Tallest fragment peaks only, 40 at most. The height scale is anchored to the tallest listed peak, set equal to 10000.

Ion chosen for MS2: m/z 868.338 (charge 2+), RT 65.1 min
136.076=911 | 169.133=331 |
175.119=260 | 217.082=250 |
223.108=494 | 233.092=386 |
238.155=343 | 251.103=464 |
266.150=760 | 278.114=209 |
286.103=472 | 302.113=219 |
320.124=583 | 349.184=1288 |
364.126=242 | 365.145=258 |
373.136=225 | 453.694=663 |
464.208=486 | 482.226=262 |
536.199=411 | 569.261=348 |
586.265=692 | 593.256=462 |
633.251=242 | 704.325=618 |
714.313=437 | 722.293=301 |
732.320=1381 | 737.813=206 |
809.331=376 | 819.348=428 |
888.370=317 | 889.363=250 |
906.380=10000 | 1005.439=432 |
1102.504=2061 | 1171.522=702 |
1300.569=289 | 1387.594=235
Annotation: y1 +R at 175.119 | y3 +SS at 349.184 | y4 +D at 464.208 | y5 +E at 593.256 | y6 +E at 722.293 | y7 +S at 809.331 | y8 +P at 906.380 | y8 2+ at 453.694 | y9 +V at 1005.439 | y10 +P at 1102.504 | b2 +YS at 251.103 | y8-H2O at 888.370 | y8-NH3 at 889.363 | y11-H3PO4 at 1171.522 | y11-H3PO4 2+ at 586.265 | y12-H3PO4 at 1300.569 | y13-H3PO4 at 1387.594 | y14-H3PO4 2+ at 737.813 | b2-H2O at 233.092 | b3-H2O at 320.124 | b5-H3PO4 at 536.199 | b6-H3PO4 at 633.251 | b7-H3PO4 at 732.320 | a2 at 223.108 | p-H3PO4 2+ at 819.348 | int. SE at 217.082 | int. S[Phospho]PV at 364.126 | immonium Y at 136.076
Best hit: YSSES[Phospho]PVPSEEDSSR, probability 0.99
Share of listed intensity explained: 85%; Bond coverage: 10 of 14; Organism: Caenorhabditis elegans; Measured neutral mass: 1734.661 Da; Order taken from the database: Y1-S2, S3-S5

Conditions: The origin of the sample is Caenorhabditis elegans. The sample: material: whole animals, neuronal proteins labelled by TurboID; genotype: pan-neuronal pkc-1(A160E) gain of function; pan-neuronal TurboID; time: young adult; extract: streptavidin-enriched proteins, phosphopeptides. The sample was digested using trypsin. Note that the data were acquired on Q Exactive HF with HCD fragmentation.